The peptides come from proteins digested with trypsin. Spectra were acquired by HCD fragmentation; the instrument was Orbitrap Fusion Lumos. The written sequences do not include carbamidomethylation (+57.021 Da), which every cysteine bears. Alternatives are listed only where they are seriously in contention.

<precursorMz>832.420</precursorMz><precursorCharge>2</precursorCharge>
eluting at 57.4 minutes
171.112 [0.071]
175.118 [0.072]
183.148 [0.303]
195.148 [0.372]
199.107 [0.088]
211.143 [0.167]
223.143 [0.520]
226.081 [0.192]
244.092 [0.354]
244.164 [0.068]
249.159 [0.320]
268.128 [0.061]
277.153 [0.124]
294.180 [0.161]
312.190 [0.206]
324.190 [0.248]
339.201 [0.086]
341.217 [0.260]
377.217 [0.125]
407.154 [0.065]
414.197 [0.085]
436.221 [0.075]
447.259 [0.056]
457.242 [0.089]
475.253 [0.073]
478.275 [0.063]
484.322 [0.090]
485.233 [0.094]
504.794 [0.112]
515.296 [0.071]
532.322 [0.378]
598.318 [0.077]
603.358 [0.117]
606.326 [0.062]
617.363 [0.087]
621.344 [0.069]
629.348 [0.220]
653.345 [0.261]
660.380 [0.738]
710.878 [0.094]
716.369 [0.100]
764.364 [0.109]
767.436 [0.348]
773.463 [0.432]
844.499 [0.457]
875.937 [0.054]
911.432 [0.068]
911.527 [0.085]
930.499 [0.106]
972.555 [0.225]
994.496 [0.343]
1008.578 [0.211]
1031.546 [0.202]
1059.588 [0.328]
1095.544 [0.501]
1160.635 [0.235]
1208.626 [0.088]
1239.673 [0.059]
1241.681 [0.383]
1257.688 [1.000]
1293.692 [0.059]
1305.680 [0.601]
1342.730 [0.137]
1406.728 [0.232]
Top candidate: ENYPTSQAIGAPLFR, 0.99
Elemental formula: C75H114N20O23
Calculated mass: 1662.8366 Da
Explained intensity: 41%
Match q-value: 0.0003
Order not fixed by the main ion series: E1-N2, P12-F14
Annotation:
y1: 175.118
b2-H2O: 226.081
b2: 244.092
internal IGAP: 339.201
b3: 407.154
internal PTSQ: 414.197
internal PTSQA: 485.233
y4-NH3: 515.296
y4: 532.322
internal PTSQAI: 598.318
y5: 603.358
y12++: 629.348
y6: 660.380
y13++: 710.878
y7: 773.463
y8: 844.499
y9: 972.555
y10: 1059.588
y11: 1160.635
y12-H2O: 1239.673
y12: 1257.688